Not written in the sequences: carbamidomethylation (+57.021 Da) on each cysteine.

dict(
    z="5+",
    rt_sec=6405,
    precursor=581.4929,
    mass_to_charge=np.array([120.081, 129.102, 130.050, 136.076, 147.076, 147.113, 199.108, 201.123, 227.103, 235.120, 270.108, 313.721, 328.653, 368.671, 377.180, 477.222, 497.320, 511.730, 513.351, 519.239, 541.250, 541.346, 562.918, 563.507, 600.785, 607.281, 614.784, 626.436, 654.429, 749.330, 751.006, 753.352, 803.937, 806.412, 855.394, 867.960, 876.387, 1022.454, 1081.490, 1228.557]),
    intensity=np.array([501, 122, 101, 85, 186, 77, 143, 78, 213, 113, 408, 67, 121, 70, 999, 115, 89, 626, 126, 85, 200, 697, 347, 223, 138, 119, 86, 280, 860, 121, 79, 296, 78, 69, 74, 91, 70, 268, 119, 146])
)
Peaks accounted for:
  147.08 y1 +Q
  519.24 y4 +EDK
  328.65 y5^2 +H
  753.35 y6 +P
  377.18 y6^2
  1022.45 y9 +PGD
  511.73 y9^2
  541.35 b5
  654.43 b6 +L
  803.94 b15^2
  867.96 b17^2 +AG
  130.05 y1-17
  368.67 y6-17^2
  120.08 b2-17^2
  513.35 a5
  626.44 a6
  199.11 PE-28 internal
  227.10 PE internal
  235.12 PH internal
  270.11 PGD internal
  607.28 PHEDK internal
Call: VRATLLPEAGRSPEEAGFPGDPHEDKQ
Certainty: 90%
PTMs: none
Elemental formula: C125H195N37O43
Calculated monoisotopic mass: 2902.4209 Da
Protein's organism: Homo sapiens
Measured neutral mass: 2902.428 Da
Order not shown by the fragments: V1-L5, P7-E15, A16-G17, P19-D21, E24-K26

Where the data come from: Source species: Homo sapiens. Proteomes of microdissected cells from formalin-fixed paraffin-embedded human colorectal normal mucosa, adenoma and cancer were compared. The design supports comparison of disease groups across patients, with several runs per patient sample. Sample conditions: material: colorectal tissue, microdissected cells (FFPE); clinical group: adenoma. Fragmentation was carried out by HCD.